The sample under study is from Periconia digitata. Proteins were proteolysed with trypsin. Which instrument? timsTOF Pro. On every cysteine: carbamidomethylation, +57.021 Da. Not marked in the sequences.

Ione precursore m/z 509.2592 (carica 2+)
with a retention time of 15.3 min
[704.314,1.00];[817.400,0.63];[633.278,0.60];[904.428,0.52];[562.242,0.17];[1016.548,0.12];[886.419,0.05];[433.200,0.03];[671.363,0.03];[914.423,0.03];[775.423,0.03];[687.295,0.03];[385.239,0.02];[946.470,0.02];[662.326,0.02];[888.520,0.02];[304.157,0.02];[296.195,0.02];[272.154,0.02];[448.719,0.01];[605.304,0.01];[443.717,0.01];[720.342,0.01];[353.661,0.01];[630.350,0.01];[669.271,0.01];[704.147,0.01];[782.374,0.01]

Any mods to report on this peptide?
No, there is none to report.

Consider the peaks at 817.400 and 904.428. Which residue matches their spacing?
The residue mass of serine (S) is 87.032, which matches the gap of 87.028.

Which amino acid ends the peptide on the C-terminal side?
Arginine, i.e. R.

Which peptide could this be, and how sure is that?
LSLAAEEER
Match confidence: 99%

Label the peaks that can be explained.
296.195 [b3-H2O]; 304.157 [y2]; 385.239 [b4]; 433.200 [y3]; 443.717 [y8-H2O²⁺]; 562.242 [y4]; 633.278 [y5]; 704.314 [y6]; 817.400 [y7]; 886.419 [y8-H2O]; 904.428 [y8]

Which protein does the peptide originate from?
Protein sip5 (PDIGIT_LOCUS13194, A0A9W4XYN3), residues 558 to 566.